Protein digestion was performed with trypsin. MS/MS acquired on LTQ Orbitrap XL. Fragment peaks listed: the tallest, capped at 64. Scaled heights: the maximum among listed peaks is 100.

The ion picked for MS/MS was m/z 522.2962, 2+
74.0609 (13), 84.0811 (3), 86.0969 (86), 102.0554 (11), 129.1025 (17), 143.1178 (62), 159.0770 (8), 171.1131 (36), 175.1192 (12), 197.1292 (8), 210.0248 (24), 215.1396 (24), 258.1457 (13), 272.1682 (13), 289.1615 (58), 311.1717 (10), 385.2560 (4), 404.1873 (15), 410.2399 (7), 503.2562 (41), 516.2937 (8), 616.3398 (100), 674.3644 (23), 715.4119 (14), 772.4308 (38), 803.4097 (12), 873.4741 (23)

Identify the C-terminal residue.
Arginine (R).

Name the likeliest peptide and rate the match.
#1 GLTGVLVDNR, 99%

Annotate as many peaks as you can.
y5 (616.3398); imm(L/I) (86.0969); a2 (143.1178); y2 (289.1615); y4 (503.2562); y7 (772.4308); b2 (171.1131); LT internal (215.1396); y8 (873.4741); y3 (404.1873); y6 (715.4119); imm(T) (74.0609); TGV internal (258.1457); y1 (175.1192); b4-H2O (311.1717); LT-H2O internal (197.1292); TG internal (159.0770); b5-H2O (410.2399)
Probable second peptide in the scan: ELESAMLPR [z=2] - y3 (385.2560); y4 (516.2937); y6 (674.3644); y7 (803.4097)